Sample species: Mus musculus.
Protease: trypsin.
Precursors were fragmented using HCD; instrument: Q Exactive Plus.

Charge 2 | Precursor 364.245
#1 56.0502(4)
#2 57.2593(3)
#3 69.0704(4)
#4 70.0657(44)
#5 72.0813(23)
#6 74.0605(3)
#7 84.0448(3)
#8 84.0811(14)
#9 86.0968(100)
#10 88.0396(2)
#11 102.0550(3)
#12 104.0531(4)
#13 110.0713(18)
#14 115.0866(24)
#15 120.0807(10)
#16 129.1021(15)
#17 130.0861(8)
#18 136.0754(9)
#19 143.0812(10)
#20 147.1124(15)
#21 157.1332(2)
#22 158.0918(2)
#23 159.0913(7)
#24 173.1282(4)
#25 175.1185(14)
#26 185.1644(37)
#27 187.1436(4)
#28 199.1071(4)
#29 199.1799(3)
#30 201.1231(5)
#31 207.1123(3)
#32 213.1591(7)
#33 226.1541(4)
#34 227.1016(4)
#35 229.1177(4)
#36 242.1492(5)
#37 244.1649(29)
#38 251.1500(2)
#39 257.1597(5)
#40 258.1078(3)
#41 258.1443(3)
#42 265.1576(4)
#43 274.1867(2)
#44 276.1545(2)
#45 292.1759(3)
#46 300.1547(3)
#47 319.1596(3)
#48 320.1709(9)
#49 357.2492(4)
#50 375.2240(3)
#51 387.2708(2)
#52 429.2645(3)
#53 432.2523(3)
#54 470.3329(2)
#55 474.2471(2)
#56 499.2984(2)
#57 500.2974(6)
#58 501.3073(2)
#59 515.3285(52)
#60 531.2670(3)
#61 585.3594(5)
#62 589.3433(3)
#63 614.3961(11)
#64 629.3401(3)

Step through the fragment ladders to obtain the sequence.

The precursor, m/z 364.245 with charge state 2+, has neutral mass 726.475 Da.

y ladder, starting at 19.018 for water plus a proton, read from the C-terminus:
y1 175.1185: +156.1007 = R
y2 274.1867: +99.0682 = V
y3 387.2708: +113.0841 = L/I
y ion 515.3285: +128.0577 = a gap that could be Q, or A + G
y ion 614.3961: +99.0676 = V
MH+ exceeds the last y ion by 113.09, corresponding to L/I

Combined: LV[128.0577]LVR. These steps give only the mass of each gap. Each L may be isoleucine.

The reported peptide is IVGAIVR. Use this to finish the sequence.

The gap of 128.0577 is GA, calculated 128.059.
Whole peptide: calculated 726.475 Da, measured 726.475.

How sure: 0.95
Ion assignments:
| m/z | ion |
|---|---|
| 72.0813 | Imm-V |
| 86.0968 | Imm-L/I |
| 158.0918 | y1-NH3 |
| 175.1185 | y1 |
| 185.1644 | a2 |
| 213.1591 | b2 |
| 242.1492 | GAI internal |
| 257.1597 | y2-NH3 |
| 274.1867 | y2 |
| 387.2708 | y3 |
| 515.3285 | y5 |
| 614.3961 | y6 |